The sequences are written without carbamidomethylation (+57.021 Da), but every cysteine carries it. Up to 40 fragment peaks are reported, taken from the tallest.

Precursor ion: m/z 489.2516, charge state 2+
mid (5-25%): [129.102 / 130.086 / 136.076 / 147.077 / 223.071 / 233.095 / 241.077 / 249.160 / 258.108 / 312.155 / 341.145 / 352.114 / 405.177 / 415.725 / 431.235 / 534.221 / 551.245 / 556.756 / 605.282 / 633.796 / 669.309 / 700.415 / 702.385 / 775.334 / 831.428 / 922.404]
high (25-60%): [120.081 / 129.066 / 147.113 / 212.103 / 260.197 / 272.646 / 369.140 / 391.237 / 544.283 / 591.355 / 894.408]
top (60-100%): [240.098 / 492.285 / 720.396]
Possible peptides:
1. EQEVTMLK | confident
Modified residues: none
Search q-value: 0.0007
Residues the ladder does not order: E1-Q2
Identified fragments: y1 = 147.113, y2 = 260.197, y3 = 391.237, y4 = 492.285, y5 = 591.355, y6 = 720.396, b2 = 258.108, y1-H2O = 129.102, y1-NH3 = 130.086, y6-H2O = 702.385, y7-NH3 = 831.428, y7-H2O++ = 415.725, b2-H2O = 240.098, b3-H2O = 369.140, int(TM) = 233.095

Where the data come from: Source organism: Rattus norvegicus. The study profiles the proteins in two decellularized rat-derived scaffolds to judge their capacity to induce vascular regeneration as vascular grafts. It compares a decellularized polycaprolactone fiber skeleton reinforced biotube with decellularized thoracic artery using label-free proteomics. The sample: material: decellularized polycaprolactone fiber reinforced biotube. Proteolysis was carried out with trypsin. Which instrument and fragmentation? Orbitrap Fusion and HCD.